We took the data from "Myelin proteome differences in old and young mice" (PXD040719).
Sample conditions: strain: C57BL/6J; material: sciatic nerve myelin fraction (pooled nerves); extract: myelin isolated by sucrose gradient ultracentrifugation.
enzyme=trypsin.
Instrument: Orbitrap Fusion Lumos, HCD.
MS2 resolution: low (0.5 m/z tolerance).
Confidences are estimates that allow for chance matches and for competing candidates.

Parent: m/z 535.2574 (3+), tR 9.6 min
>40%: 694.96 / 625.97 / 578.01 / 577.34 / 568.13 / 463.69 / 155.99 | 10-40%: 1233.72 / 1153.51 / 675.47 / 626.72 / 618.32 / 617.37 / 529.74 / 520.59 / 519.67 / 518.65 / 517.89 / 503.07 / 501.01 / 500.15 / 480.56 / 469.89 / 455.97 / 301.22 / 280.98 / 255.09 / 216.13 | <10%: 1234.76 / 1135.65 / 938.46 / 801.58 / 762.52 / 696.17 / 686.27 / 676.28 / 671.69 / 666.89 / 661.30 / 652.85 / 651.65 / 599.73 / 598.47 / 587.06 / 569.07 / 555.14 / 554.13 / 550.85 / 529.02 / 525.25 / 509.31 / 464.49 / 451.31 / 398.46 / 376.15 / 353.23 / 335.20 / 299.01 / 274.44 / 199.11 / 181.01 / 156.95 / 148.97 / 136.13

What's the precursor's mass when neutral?
Neutral mass: 1602.750 Da; formula: (m/z − 1.00728) × 3.

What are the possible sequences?
* SQHGRTQDENPVVH	confident

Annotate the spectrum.
155.99 → y1
199.11 → b2-NH3
216.13 → b2
255.09 → y2
335.20 → b3-H2O
353.23 → b3
398.46 → b7++
451.31 → y4
455.97 → b8++
463.69 → y12+++
568.13 → b10-H2O++
577.34 → b10++
625.97 → b11++
626.72 → y11++
675.47 → b12++
694.96 → y12++
1153.51 → b10

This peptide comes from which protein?
Myelin basic protein (Mbp, P04370), residues 206 to 219.

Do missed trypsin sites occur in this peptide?
n = 1; after R5.

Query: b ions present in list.
b2, b3, b7, b8, b10, b11 and b12.